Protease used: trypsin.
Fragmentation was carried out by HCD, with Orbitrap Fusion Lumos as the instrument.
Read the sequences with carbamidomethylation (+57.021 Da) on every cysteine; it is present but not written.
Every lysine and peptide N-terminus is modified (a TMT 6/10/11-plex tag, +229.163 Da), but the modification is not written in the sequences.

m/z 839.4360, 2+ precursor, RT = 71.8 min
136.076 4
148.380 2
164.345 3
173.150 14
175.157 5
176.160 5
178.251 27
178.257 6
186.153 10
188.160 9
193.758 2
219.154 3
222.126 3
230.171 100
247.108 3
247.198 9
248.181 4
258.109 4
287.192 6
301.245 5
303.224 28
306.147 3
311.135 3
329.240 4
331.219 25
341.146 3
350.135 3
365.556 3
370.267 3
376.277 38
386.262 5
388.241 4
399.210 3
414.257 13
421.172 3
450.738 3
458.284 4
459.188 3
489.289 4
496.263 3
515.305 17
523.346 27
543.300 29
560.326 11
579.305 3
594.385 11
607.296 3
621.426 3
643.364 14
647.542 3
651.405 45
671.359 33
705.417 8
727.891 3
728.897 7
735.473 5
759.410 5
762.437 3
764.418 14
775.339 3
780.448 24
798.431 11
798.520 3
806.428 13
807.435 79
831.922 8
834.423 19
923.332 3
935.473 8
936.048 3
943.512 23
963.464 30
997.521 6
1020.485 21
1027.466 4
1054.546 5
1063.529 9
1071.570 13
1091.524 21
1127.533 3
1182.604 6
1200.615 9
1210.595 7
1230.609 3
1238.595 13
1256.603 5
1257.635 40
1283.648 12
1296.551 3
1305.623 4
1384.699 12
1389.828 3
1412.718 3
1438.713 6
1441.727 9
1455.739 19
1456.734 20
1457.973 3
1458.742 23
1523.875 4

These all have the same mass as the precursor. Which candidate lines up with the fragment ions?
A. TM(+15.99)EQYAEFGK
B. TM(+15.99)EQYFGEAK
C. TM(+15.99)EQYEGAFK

Chosen: C (TM(+15.99)EQYEGAFK). How many b and y ions does each candidate match? 7 for A, 7 for B and 11 for C.

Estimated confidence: near certain
Identified fragments: 230.171 (whole tag), 807.435 (precursor-CH4SO^2), 651.405 (y4), 376.277 (y1), 671.359 (b4-CH4SO), 963.464 (b6-CH4SO), 543.300 (b3-CH4SO), 303.224 (a1), 523.346 (y2), 331.219 (b1), 780.448 (y5), 943.512 (y6), 1020.485 (b7-CH4SO), 1091.524 (b8-CH4SO), 834.423 (b5-CH4SO), 1071.570 (y7), 1238.595 (b9-CH4SO), 414.257 (b2-CH4SO), 1283.648 (y9-CH4SO), 594.385 (y3), 1200.615 (y8), 1182.604 (y8-H2O), 1054.546 (y7-NH3), 136.076 (imm Y), 1027.466 (b6), 258.109 (int. EGA), 579.305 (a3), 762.437 (y5-H2O), 350.135 (int. YEG), 607.296 (b3), 421.172 (int. EQY)